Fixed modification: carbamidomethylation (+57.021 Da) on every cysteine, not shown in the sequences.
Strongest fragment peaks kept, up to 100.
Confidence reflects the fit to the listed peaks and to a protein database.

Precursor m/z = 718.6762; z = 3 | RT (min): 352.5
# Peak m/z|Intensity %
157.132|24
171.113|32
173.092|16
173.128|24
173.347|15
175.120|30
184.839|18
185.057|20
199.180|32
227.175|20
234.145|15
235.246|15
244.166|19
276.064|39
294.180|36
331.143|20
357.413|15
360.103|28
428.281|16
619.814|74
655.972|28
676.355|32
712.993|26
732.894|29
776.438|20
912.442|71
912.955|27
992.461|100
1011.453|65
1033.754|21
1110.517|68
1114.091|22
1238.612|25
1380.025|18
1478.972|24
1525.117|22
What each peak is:
m/z 294.180: y2
m/z 1011.453: y8
m/z 1110.517: y9
m/z 1238.612: y10
m/z 619.814: y10++
m/z 676.355: y11++
m/z 732.894: y12++
m/z 912.442: y15++
m/z 992.461: y16++
m/z 171.113: b2
m/z 331.143: b3
m/z 712.993: prec-NH3+++
m/z 199.180: LI-CO internal
m/z 227.175: LI internal
m/z 276.064: CD internal
m/z 360.103: DDE internal
Candidate: GLCDDELIKVCNENSLFK
Conf.: fairly confident
Matched intensity: 63%
Backbone bonds with an ion: 8 of 17
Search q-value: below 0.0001
Source protein: Clathrin heavy chain (TRIADDRAFT_51044, B3SAN9)
Protein positions: 926-943

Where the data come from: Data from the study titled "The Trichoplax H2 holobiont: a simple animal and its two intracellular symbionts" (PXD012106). The sample was taken from Trichoplax sp. H2. The sample: material: whole animals. The protein sample was treated with trypsin for digestion. Spectra from Q Exactive, fragmentation method HCD.